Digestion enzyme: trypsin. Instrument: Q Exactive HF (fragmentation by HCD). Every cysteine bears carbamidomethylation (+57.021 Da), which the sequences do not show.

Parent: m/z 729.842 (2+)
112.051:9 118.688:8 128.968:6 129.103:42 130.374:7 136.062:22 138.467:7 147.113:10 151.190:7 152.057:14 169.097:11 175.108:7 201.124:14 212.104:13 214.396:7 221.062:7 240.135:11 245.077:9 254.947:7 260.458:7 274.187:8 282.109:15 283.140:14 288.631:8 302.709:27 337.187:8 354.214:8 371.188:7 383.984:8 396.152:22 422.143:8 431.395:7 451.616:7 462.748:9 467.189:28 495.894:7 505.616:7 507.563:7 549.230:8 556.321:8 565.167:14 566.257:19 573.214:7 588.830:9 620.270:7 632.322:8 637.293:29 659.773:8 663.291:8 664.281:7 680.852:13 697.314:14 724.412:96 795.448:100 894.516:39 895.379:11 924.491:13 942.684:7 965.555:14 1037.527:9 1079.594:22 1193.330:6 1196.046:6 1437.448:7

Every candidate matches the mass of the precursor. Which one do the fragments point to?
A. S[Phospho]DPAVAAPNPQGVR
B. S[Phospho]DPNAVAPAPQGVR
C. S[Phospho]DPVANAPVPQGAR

B, which is S[Phospho]DPNAVAPAPQGVR. Matching b and y ions: 4 for A, 9 for B and 4 for C.

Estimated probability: 0.99
Labelled peaks:
- internal-AP, 169.097
- internal-PN, 212.104
- internal-APA, 240.135
- y2, 274.187
- b3-H3PO4, 282.109
- internal-PNA, 283.140
- internal-APAP, 337.187
- b4-H3PO4, 396.152
- b5-H3PO4, 467.189
- y5, 556.321
- b5, 565.167
- b6-H3PO4, 566.257
- y12++, 588.830
- b7-H3PO4, 637.293
- parent-H3PO4++, 680.852
- y7, 724.412
- y8, 795.448
- y9, 894.516
- y10, 965.555
- y11, 1079.594